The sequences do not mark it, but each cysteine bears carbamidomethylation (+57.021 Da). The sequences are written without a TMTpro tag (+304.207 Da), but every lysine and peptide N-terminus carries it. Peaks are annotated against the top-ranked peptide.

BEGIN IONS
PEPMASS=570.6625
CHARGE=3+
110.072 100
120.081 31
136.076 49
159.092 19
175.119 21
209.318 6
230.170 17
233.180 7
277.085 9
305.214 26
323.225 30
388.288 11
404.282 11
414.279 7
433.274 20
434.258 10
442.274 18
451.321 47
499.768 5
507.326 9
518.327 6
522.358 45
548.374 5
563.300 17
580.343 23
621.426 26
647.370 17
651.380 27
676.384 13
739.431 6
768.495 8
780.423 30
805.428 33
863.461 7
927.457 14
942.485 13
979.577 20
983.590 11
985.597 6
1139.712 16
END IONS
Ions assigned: y1 = 451.321, y3 = 621.426, y4 = 768.495, b1 = 434.258, b2 = 563.300, b3 = 676.384, b4 = 805.428, b5 = 942.485, immonium H = 110.072, immonium F = 120.081, cleaved tag = 305.214
Interpretation: EEIEHFGIK
Probability: 0.99
Mods: only the fixed ones; Molecular formula: C66[13C]14H126N14[15N]4O22; Calculated monoisotopic mass: 1708.9645 Da; Precursor mass error: +0.7 ppm; Matched intensity: 41%; Cleavages seen: 7 of 8; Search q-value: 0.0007; Species: Homo sapiens; Observed mass: 1708.966 Da; Stretches of unproven order: G7-I8

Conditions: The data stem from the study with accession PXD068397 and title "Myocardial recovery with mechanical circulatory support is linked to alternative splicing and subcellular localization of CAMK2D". The analysed material came from Homo sapiens. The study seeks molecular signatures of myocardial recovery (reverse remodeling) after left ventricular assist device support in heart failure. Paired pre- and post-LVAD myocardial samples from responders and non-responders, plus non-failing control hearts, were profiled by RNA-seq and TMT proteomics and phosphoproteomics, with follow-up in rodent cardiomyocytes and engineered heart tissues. Cleavage enzyme: trypsin. Analysis was carried out on Q Exactive HF-X. Peaks come from MaxQuant's processed lists, in which most multiply charged fragments are given as 1+.